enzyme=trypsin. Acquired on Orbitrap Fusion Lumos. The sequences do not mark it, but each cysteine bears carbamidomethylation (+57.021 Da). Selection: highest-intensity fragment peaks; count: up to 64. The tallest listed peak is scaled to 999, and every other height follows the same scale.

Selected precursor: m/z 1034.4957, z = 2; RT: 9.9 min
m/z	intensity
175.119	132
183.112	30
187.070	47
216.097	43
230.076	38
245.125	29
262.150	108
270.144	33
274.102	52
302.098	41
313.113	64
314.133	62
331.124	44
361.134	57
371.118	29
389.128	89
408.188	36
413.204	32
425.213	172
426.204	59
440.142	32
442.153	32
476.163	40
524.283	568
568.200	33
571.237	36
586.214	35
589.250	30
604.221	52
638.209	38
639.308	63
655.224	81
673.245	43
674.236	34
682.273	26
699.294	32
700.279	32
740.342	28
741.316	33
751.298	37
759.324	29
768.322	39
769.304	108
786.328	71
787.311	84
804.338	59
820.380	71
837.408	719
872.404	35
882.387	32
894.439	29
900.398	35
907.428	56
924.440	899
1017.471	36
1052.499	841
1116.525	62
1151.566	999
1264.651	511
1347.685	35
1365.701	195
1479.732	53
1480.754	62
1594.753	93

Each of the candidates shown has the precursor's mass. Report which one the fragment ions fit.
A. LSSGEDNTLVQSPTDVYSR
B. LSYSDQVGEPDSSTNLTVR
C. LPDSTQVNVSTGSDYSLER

Candidate A. The number of matched b and y ions is 14 for A, 1 for B and 2 for C.

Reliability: almost certain
Annotation: 175.119 -> y1, 262.150 -> y2, 425.213 -> y3, 524.283 -> y4, 639.308 -> y5, 837.408 -> y7, 924.440 -> y8, 1052.499 -> y9, 1151.566 -> y10, 1264.651 -> y11, 1365.701 -> y12, 1479.732 -> y13, 589.250 -> b6, 804.338 -> b8, 245.125 -> y2-NH3, 408.188 -> y3-NH3, 820.380 -> y7-NH3, 1347.685 -> y12-H2O, 183.112 -> b2-H2O, 270.144 -> b3-H2O, 571.237 -> b6-H2O, 786.328 -> b8-H2O, 787.311 -> b8-NH3, 900.398 -> b9-NH3, 187.070 -> internal GE, 216.097 -> internal NT, 230.076 -> internal DN, 274.102 -> internal SGE, 302.098 -> internal GED, 313.113 -> internal DNT-H2O, 314.133 -> internal PTD, 331.124 -> internal DNT, 361.134 -> internal SSGE, 389.128 -> internal SGED, 413.204 -> internal PTDV